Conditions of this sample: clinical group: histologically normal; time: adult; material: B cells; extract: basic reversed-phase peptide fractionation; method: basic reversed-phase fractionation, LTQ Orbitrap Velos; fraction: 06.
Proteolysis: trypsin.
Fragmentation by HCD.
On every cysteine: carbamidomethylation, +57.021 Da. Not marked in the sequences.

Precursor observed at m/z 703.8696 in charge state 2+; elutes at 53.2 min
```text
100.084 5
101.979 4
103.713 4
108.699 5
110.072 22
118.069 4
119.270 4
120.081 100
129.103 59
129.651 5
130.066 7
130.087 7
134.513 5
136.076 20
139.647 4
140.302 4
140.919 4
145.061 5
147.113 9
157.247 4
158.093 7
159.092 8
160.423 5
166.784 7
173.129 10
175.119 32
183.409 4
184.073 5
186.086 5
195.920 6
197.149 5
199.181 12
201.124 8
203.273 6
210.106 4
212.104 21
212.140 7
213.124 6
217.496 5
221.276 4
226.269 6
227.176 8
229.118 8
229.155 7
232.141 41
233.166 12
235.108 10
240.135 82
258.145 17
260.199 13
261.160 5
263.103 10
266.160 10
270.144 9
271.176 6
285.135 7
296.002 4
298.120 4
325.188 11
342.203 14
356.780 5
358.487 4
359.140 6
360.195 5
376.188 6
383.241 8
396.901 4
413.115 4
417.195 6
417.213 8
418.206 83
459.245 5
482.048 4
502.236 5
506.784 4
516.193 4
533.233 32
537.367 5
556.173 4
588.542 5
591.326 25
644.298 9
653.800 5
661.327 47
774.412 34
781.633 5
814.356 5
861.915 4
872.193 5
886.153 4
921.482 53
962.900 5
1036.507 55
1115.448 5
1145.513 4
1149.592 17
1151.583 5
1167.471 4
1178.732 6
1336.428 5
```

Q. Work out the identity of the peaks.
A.
120.08: immonium F
145.06: b2
158.09: y1-NH3
173.13: int. SL-CO
175.12: y1
199.18: int. LL-CO
201.12: int. SL
227.18: int. LL
229.12: int. LD
232.14: y2
233.17: int. FL-CO
235.11: int. DF-CO
240.14: b3-H2O
258.15: b3
261.16: int. FL
263.10: int. DF
342.20: int. LLD
376.19: int. LDF
418.21: y4
533.23: y5
644.30: y6-NH3
661.33: y6
774.41: y7
921.48: y8
1036.51: y9
1149.59: y10

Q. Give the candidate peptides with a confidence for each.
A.
- GSLLDFLKDGEGR (0.99)